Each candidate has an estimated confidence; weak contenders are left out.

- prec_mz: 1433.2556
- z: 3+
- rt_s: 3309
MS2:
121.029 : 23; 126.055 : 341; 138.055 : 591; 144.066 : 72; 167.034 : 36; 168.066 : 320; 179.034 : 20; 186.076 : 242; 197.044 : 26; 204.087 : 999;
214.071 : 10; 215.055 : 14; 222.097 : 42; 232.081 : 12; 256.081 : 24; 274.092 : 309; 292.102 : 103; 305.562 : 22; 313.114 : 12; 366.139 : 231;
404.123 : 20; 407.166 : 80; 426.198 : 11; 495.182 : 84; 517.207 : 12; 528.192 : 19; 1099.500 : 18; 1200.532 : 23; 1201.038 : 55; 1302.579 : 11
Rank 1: no peptide assigned

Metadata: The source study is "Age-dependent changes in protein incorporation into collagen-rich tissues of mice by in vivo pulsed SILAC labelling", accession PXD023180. The biological material was derived from Mus musculus. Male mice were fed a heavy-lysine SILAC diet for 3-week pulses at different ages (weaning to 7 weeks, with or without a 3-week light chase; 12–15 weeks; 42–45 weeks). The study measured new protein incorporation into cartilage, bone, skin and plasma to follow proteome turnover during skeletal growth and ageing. Recorded for this sample: treatment: pulsed SILAC heavy lysine diet. Digest: trypsin. The spectra were recorded with HCD fragmentation.